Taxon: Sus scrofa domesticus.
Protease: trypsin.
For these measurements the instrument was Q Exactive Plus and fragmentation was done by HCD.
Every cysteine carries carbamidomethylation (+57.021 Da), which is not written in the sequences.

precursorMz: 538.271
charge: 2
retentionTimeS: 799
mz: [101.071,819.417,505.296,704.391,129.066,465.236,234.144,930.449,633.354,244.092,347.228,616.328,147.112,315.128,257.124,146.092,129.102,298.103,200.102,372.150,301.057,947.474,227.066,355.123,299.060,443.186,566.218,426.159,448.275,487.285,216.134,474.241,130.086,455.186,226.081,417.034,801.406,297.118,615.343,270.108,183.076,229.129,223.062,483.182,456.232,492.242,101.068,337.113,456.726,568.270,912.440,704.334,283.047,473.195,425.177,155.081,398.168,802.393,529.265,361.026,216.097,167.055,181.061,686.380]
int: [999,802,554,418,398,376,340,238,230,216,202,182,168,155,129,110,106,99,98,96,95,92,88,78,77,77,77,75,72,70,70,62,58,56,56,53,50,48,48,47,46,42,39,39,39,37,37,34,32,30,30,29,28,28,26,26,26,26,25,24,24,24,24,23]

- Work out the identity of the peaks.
  y(1) (147.112), y(2) (234.144), y(3) (347.228), y(4) (448.275), y(5) (505.296), y(6) (633.354), y(7) (704.391), y(8) (819.417), y(9) (947.474), y(9)++ (474.241), b(2) (129.066), b(3) (257.124), b(4) (372.150), b(5) (443.186), y(1)-H2O (129.102), y(1)-NH3 (130.086), y(2)-H2O (216.134), y(5)-H2O (487.285), y(6)-H2O (615.343), y(6)-NH3 (616.328), y(7)-H2O (686.380), y(8)-H2O (801.406), y(8)-NH3 (802.393), y(9)-NH3 (930.449), y(9)-H2O++ (465.236), b(4)-NH3 (355.123), b(5)-H2O (425.177), b(5)-NH3 (426.159), a(2) (101.071), a(3) (229.129), prec-H2O++ (529.265), internal AQ (200.102), internal QD-CO (216.097), internal QD (244.092), internal AQD (315.128)

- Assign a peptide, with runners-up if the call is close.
  GAQDAQGTLSK (confidence 0.99)

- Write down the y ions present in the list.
  y1, y2, y3, y4, y5, y6, y7, y8 and y9.